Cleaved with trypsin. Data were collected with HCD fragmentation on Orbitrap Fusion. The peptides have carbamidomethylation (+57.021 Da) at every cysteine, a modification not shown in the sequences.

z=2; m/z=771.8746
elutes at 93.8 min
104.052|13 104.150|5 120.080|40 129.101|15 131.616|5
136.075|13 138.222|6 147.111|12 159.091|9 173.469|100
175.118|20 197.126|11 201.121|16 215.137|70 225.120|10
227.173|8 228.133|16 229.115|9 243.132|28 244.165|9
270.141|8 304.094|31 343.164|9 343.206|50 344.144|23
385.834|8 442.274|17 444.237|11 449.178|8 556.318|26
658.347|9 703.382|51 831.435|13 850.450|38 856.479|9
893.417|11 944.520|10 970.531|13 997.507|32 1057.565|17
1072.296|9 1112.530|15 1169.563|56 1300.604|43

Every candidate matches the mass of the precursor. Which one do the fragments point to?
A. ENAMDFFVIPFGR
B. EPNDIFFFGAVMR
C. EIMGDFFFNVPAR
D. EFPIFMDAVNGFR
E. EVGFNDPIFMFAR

The answer is C. Tally of matched b and y ions: 1 for A, 1 for B, 9 for C, 2 for D and 2 for E.

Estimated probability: 0.99
Matched peaks:
  175.118 y1 +R
  343.206 y3 +PA
  442.274 y4 +V
  556.318 y5 +N
  703.382 y6 +F
  850.450 y7 +F
  1169.563 y10 +GDF
  1300.604 y11 +M
  243.132 b2 +EI
  225.120 b2-18
  215.137 a2
  197.126 int. VP
  304.094 int. MGD
  104.052 M immonium
  120.080 F immonium